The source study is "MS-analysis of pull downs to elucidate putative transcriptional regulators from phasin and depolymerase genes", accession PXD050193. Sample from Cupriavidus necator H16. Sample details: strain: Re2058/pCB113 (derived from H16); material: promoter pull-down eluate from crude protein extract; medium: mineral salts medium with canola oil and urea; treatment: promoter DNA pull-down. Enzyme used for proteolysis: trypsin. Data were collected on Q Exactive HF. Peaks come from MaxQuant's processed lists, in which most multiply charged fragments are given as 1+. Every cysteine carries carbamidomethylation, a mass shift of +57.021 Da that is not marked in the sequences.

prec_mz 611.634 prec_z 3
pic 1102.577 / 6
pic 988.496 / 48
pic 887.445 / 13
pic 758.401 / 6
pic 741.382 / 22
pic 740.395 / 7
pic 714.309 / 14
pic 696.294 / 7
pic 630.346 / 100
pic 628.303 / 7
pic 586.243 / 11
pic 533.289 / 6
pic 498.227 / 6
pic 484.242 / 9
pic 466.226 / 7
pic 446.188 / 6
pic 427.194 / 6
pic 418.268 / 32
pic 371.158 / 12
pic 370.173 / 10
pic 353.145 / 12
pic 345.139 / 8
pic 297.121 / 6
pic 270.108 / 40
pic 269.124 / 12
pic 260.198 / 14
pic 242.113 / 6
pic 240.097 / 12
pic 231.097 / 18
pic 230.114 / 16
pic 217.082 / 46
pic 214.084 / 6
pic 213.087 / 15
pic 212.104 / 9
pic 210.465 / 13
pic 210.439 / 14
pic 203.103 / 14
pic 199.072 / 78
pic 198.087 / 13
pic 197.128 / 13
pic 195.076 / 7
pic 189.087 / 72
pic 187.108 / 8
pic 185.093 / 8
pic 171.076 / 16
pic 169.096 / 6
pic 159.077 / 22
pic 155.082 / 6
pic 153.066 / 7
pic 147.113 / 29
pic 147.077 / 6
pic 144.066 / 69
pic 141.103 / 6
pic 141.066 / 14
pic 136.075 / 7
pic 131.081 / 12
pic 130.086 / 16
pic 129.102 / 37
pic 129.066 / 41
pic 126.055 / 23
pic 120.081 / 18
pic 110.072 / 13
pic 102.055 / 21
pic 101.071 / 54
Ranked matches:
* DTAGTGTQITEQPDGTLK: 99%
Mods: none
Calculated mass: 1831.8800 Da
Share of listed intensity explained: 71%
Cleavages seen: 11 of 17
Protein's organism: Cupriavidus necator
Observed mass: 1831.880 Da
Peak annotations:
147.113	y1
260.198	y2
418.268	y4
533.289	y5
630.346	y6
758.401	y7
887.445	y8
988.496	y9
217.082	b2
345.139	b4
446.188	b5
129.102	y1-H2O
130.086	y1-NH3
740.395	y7-H2O
741.382	y7-NH3
199.072	b2-H2O
270.108	b3-H2O
586.243	b7-H2O
714.309	b8-H2O
189.087	a2
129.066	int. AG
131.081	int. GT-CO
141.066	int. GT-H2O
159.077	int. GT
185.093	int. PD-CO
203.103	int. TE-CO
212.104	int. TQ-H2O
213.087	int. PD
230.114	int. TQ
231.097	int. TE
371.158	int. PDGT
484.242	int. PDGTL
101.071	immonium Q
102.055	immonium E